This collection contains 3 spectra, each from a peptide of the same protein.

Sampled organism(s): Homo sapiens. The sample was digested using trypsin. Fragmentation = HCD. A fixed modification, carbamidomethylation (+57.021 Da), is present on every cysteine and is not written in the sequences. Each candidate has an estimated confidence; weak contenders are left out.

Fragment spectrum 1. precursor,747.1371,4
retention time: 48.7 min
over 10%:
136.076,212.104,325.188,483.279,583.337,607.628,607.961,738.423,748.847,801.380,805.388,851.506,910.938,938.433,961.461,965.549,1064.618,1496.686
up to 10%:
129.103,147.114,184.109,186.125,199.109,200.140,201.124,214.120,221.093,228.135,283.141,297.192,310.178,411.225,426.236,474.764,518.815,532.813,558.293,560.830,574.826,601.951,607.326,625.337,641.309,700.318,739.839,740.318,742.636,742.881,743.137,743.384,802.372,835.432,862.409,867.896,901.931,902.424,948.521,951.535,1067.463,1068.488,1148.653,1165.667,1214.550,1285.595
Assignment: YGIKYILNVTPNLPNAFEHGGEFTYK
Probability correct: 99%
Fragment annotation: y1-H2O (129.103); imm Y (136.076); y1 (147.114); int. PN-CO (184.109); int. NV-CO (186.125); int. TP (199.109); int. LN-CO (200.140); int. VT (201.124); int. PN (212.104); int. NV (214.120); b2 (221.093); int. LN (228.135); int. PNA (283.141); y2 (310.178); int. PNL (325.188); y3 (411.225); int. TPNL (426.236); b8-NH3++ (474.764); b8++ (483.279); b9++ (532.813); y4 (558.293); b10-NH3++ (574.826); b10++ (583.337); b5-H2O (607.326); y16+++ (607.628); y16+++ M+1 (607.961); b5 (625.337); y17+++ (641.309); y12++ (700.318); b6 (738.423); y13-H2O++ (739.839); prec-H2O++++ (742.636); prec-NH3++++ (742.881); prec-NH3++++ M+1 (743.137); prec-NH3++++ M+2 (743.384); y13++ (748.847); y7 (801.380); y14++ (805.388); b7 (851.506); y15++ (862.409); y16-H2O++ (901.931); y16-NH3++ (902.424); y16++ (910.938); y8 (938.433); b8-NH3 (948.521); y17++ (961.461); b8 (965.549); b9 (1064.618); b10 (1165.667); y10 (1214.550); y11 (1285.595); y13 (1496.686)

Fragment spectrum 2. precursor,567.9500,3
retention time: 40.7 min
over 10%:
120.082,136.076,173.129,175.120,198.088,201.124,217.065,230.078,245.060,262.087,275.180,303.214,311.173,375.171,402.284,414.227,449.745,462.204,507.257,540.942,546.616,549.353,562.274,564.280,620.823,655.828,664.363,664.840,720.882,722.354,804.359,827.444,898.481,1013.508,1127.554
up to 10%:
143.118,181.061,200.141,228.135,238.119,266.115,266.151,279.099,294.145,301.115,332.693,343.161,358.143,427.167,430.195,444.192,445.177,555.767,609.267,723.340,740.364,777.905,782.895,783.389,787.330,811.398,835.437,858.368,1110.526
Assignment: M[Oxidation]NLSLNDAYDFVKR
Probability correct: 99%
Fragment annotation: imm F (120.082); imm Y (136.076); int. LS-CO (173.129); y1 (175.120); b2-CH4SO (198.088); int. NL-CO (200.141); int. LS (201.124); int. NL (228.135); int. ND (230.078); b2-NH3 (245.060); b2 (262.087); y4++ (275.180); int. YD (279.099); int. NDA (301.115); y2 (303.214); b3-CH4SO (311.173); y5++ (332.693); int. LND (343.161); b3-NH3 (358.143); b3 (375.171); y3 (402.284); y6++ (414.227); int. SLND (430.195); b4-H2O (444.192); b4-NH3 (445.177); y7++ (449.745); b4 (462.204); y8++ (507.257); prec-CH4SO+++ (546.616); y4 (549.353); y9-NH3++ (555.767); prec-NH3+++ (562.274); y9++ (564.280); y10++ (620.823); y11-NH3++ (655.828); y12++ (720.882); b7-CH4SO (740.364); y13++ (777.905); b7-NH3 (787.330); b7 (804.359); b8-CH4SO (811.398); y6 (827.444); b8-NH3 (858.368); y7 (898.481); y8 (1013.508); y9-NH3 (1110.526); y9 (1127.554)

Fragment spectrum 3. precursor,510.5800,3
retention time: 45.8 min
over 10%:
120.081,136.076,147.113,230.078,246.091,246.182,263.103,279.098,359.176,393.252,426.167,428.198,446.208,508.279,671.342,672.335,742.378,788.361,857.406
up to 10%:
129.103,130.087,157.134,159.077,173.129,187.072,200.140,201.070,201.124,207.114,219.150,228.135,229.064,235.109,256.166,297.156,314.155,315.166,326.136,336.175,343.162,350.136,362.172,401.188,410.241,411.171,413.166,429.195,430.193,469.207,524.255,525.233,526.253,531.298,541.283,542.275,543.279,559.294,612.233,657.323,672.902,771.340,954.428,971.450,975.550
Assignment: MNLSLNDAYDFVK
Probability correct: 99%
Fragment annotation: imm F (120.081); y1-H2O (129.103); y1-NH3 (130.087); imm Y (136.076); y1 (147.113); int. DA-CO (159.077); int. LS-CO (173.129); int. DA (187.072); int. NL-CO (200.140); int. LS (201.124); int. AY-CO (207.114); int. NL (228.135); b2-NH3 (229.064); int. ND (230.078); int. AY (235.109); b2 (246.091); y2 (246.182); int. DF (263.103); int. YD (279.098); int. NLS-H2O (297.156); int. NLS (315.166); y5++ (336.175); int. LND (343.162); int. DAY (350.136); b3 (359.176); int. DFV (362.172); y3 (393.252); int. YDF (426.167); b4-H2O (428.198); int. SLND (430.193); b4 (446.208); y4 (508.279); int. YDFV (525.233); a5 (531.298); b5-H2O (541.283); b5 (559.294); y5 (671.342); y6 (742.378); b7-NH3 (771.340); b7 (788.361); y7 (857.406); y8-NH3 (954.428); y8 (971.450)

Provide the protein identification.
Dual specificity protein phosphatase 7 (DUSP7, Q16829).

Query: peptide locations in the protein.
YGIKYILNVTPNLPNAFEHGGEFTYK (269-294), MNLSLNDAYDFVK (350-362), MNLSLNDAYDFVKR (350-363).

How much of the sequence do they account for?
Coverage = 40/419 residues = 10%.